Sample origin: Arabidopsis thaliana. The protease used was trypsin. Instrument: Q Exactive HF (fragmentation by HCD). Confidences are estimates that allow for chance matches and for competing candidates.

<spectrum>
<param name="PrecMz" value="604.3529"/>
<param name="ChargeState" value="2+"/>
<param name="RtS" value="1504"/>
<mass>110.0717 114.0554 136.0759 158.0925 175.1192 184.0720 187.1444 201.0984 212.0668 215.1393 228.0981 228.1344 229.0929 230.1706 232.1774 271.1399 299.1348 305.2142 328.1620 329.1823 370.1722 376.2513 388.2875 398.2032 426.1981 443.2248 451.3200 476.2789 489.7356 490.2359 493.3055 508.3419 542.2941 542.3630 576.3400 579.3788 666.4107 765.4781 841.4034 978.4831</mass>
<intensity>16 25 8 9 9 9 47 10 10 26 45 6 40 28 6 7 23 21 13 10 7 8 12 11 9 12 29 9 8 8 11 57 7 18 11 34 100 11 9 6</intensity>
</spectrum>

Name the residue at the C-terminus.
Lysine, K.

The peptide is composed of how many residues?
9 residues in total.

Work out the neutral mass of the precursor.
By the relation M = (m/z − 1.00728) × 2, M is 1206.691 Da.

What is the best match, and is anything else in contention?
  TLNNVSAGK(+304.21) 0.99

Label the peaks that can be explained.
451.32 [y1 +K(+304.21)] | 508.34 [y2 +G] | 579.38 [y3 +A] | 666.41 [y4 +S] | 765.48 [y5 +V] | 215.14 [b2 +TL] | 329.18 [b3 +N] | 443.22 [b4 +N] | 542.29 [b5 +V] | 426.20 [b4-17] | 187.14 [a2] | 201.10 [int. NN-28] | 228.13 [int. LN] | 229.09 [int. NN] | 328.16 [int. NNV] | 305.21 [tag ion]

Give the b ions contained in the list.
b2, b3, b4 and b5.

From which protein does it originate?
26S proteasome non-ATPase regulatory subunit 12 homolog A (RPN5A, Q9FIB6), residues 94 to 102; number of other genes with the same peptide: 2.

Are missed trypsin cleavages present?
Missed sites: 0.